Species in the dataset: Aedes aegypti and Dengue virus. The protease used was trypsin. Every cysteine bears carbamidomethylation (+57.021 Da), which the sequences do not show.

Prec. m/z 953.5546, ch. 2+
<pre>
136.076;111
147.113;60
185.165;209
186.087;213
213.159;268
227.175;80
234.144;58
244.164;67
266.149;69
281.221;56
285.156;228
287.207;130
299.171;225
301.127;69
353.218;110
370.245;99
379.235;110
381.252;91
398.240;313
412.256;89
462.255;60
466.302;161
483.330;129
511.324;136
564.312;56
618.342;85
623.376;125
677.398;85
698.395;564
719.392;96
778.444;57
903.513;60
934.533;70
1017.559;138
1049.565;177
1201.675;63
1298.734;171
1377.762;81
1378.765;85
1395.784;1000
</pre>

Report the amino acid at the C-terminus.
It is lysine (K).

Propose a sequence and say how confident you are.
LVGQLPPAINALTGVDLSK
Posterior probability: 0.99
Alternatives: n/a

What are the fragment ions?
147.113 [y1] | 185.165 [a2] | 186.087 [internal GQ] | 213.159 [b2] | 234.144 [y2] | 266.149 [internal PPA] | 285.156 [internal VGQ] | 299.171 [internal GQL] | 370.245 [a4] | 379.235 [internal LPPA] | 398.240 [b4] | 412.256 [internal INAL] | 462.255 [y4] | 483.330 [a5] | 511.324 [b5] | 564.312 [internal PPAINA] | 618.342 [y6] | 698.395 [y14^2+] | 719.392 [y7] | 903.513 [y9] | 1017.559 [y10] | 1201.675 [y12] | 1298.734 [y13] | 1377.762 [y14-18] | 1378.765 [y14-17] | 1395.784 [y14]

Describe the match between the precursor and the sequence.
Taking 953.5540 as the calculated m/z, the error equals +0.6 ppm.

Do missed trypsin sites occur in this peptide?
Zero.

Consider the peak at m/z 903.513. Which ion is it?
The peak at m/z 903.513 comes from y9, that is, the last 9 residues (ALTGVDLSK), charge 1+.

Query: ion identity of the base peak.
Assignment for m/z 1395.784: y14, i.e. the last 14 residues (PPAINALTGVDLSK), charge 1+.